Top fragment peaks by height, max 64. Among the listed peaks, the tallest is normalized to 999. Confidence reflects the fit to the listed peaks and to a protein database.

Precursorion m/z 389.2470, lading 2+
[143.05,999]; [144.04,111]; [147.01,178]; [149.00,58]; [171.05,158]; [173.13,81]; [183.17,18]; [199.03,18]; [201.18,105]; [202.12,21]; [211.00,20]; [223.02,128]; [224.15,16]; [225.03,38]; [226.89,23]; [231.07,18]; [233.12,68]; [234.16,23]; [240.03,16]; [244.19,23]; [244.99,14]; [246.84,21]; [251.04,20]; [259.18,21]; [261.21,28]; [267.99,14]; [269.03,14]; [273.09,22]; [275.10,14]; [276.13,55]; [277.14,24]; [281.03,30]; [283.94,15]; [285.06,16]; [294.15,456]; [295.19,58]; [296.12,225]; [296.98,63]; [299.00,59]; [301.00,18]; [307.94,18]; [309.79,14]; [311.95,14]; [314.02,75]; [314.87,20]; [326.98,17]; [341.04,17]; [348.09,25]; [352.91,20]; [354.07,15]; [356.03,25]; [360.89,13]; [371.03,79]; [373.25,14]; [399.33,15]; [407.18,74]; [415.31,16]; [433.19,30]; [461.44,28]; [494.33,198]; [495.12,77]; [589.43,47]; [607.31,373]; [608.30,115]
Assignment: GILSLFK (confidence 99%)
Molecular formula: C38H64N8O9 | Precursor error: -0.2 ppm | Bond coverage: 5 of 6 | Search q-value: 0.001 | Measured neutral mass: 776.479 Da
Matched peaks: 147.01 [y1], 294.15 [y2], 407.18 [y3], 494.33 [y4], 607.31 [y5], 171.05 [b2], 276.13 [y2-H2O], 143.05 [a2], 608.30 [y5 13C]

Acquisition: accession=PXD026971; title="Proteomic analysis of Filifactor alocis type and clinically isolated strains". Sample species: Filifactor alocis. Protease: trypsin. Instrument used: Orbitrap Fusion. Fragmentation used: HCD. Expect fragment mass errors of up to 0.5 m/z.